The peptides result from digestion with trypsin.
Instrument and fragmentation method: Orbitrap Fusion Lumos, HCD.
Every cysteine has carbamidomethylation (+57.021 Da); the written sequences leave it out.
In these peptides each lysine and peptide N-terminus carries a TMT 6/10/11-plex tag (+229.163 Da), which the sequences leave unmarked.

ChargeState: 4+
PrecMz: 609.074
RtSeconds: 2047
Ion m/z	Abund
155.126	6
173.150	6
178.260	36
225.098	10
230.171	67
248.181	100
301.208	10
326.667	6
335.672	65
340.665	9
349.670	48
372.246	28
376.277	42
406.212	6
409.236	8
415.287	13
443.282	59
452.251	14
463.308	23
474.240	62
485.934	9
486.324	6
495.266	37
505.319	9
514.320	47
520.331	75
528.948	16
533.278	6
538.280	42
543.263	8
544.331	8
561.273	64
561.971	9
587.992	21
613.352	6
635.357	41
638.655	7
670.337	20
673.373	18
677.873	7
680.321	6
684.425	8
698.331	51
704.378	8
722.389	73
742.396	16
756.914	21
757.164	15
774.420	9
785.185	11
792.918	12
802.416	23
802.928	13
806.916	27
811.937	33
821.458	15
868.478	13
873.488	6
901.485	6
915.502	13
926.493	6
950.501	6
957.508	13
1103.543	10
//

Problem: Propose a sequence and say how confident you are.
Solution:
1. EDSHIGKEEEVSDGSK (99%)

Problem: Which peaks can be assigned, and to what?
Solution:
y1	376.277
y2	463.308
y3	520.331
y4	635.357
y5	722.389
y6	821.458
y7	950.501
y11++	811.937
y12++	868.478
b2	474.240
b3	561.273
b4	698.331
b4++	349.670
b5++	406.212
b7++	613.352
b7+++	409.236
b8++	677.873
b8+++	452.251
b9++	742.396
b9+++	495.266
b10++	806.916
b10+++	538.280
b13+++	638.655
y5-H2O	704.378
y10-H2O++	774.420
y11-H2O++	802.928
b3-H2O	543.263
b4-H2O	680.321
b4-H2O++	340.665
a3	533.278
a4	670.337
SH internal	225.098
GK internal	415.287
GKE internal	544.331
GKEE internal	673.373
intact tag	230.171

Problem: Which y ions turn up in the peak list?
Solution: y1, y2, y3, y4, y5, y6, y7, y11 and y12.